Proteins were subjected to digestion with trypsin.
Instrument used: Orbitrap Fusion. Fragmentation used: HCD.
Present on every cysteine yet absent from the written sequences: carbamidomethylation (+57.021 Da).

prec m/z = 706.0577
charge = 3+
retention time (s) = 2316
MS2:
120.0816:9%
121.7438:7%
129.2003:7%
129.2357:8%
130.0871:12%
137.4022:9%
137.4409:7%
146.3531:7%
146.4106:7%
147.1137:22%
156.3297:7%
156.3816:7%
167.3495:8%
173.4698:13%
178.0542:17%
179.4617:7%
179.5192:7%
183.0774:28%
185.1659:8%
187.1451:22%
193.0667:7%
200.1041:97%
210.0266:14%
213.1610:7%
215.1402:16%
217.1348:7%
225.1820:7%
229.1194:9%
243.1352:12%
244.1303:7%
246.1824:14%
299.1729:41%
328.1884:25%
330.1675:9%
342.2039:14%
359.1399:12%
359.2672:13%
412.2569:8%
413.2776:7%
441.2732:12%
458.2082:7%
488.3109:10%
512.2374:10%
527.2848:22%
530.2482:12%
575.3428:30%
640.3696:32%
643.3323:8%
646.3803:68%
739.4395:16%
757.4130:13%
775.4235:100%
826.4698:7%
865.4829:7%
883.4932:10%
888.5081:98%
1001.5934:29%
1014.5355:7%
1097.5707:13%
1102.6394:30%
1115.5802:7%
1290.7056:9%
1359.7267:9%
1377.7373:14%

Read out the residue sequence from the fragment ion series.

Neutral precursor mass: 2115.151 Da, from m/z 706.0577 at charge 3+.

In the y series, reading runs from the C-terminus and begins at water plus a proton (19.018):
y1 147.1137: +128.0959 = K
y2 246.1824: +99.0687 = V
y3 359.2672: +113.0848 = L/I
y4 488.3109: +129.0437 = E
y5 575.3428: +87.0319 = S
y6 646.3803: +71.0375 = A
y7 775.4235: +129.0432 = E
y8 888.5081: +113.0846 = L/I
y9 1001.5934: +113.0853 = L/I
y10 1102.6394: +101.0460 = T
y12 1290.7056: +188.0662 = a gap that could be G + M, or S + T
y13 1377.7373: +87.0317 = S
From the final y ion to the full peptide (MH+): 738.42 = a stretch that the mass alone does not identify

b series read N-terminus first; origin at a proton (1.007):
b2 200.1041: +199.0968 = a gap that could be A + Q
b3 299.1729: +99.0688 = V
b4 412.2569: +113.0840 = L/I
b5 527.2848: +115.0279 = D
b6 640.3696: +113.0848 = L/I
b7 739.4395: +99.0699 = V
b8 826.4698: +87.0303 = S
b9 883.4932: +57.0234 = G
b10 1014.5355: +131.0423 = M
b11 1115.5802: +101.0447 = T

These steps get as far as [199.0968]VLDLVSGMTLLEASELVK, leaving the gaps open. Leu and Ile weigh the same, so both are written L.

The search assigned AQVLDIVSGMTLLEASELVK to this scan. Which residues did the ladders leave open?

199.0968: AQ, 199.096 by calculation
Its calculated mass is 2115.150 Da, and the precursor gives 2115.151.

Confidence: firm
Fragment assignments: 775.42 y7, 888.51 y8, 200.10 b2, 646.38 y6, 299.17 b3, 640.37 b6, 575.34 y5, 1102.64 y10, 1001.59 y9, 183.08 b2-NH3, 328.19 int. VLD, 527.28 b5, 147.11 y1, 187.15 int. TL-CO, 215.14 int. TL, 739.44 b7, 246.18 y2, 342.20 int. LDI, 1377.74 y13, 359.27 y3, 1097.57 b11-H2O, 757.41 y7-H2O, 441.27 int. VLDI, 243.14 int. LE, 130.09 y1-NH3, 488.31 y4, 883.49 b9, 1359.73 y13-H2O, 229.12 int. LD, 330.17 int. SEL, 1290.71 y12, 412.26 b4, 185.17 int. VL-CO, 244.13 int. VSG, 1115.58 b11, 1014.54 b10, 826.47 b8, 213.16 int. VL, 865.48 b9-H2O